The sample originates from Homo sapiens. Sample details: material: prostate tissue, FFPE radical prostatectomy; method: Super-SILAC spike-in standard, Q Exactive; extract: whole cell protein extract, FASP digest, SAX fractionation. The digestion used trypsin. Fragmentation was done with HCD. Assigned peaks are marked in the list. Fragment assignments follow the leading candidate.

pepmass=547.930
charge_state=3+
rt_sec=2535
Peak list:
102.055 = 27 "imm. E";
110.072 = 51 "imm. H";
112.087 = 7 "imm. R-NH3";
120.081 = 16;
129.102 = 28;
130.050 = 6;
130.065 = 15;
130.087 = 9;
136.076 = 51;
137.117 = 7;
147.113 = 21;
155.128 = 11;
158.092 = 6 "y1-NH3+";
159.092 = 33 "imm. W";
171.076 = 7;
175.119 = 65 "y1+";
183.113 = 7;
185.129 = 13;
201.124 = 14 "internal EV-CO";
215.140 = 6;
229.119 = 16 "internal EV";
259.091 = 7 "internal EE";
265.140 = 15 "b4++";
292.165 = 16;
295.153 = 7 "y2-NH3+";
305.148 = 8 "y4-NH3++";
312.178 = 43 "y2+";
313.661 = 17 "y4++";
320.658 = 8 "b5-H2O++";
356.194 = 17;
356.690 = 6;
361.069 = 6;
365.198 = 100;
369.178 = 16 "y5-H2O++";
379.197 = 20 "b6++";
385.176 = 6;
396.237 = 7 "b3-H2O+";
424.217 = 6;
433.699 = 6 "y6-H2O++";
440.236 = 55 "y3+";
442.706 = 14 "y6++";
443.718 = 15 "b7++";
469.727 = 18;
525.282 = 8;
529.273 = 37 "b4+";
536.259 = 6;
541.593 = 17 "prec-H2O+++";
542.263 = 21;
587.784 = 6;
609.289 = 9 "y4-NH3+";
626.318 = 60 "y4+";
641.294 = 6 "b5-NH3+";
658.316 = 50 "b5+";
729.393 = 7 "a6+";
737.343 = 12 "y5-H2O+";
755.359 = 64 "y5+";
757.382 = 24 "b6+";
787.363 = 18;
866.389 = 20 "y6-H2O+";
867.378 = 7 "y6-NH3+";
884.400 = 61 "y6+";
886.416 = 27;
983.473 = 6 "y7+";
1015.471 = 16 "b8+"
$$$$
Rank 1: RKEDEVEEWQHR via the M+1 peak
Match confidence: fairly high
Also possible: none found
Molecular formula: C69H105N23O24
Calculated monoisotopic mass: 1639.7703 Da
Explained intensity: 65%
Bond coverage: 8 of 11
Taxon: Homo sapiens
Observed mass: 1640.768 Da (M+1 peak)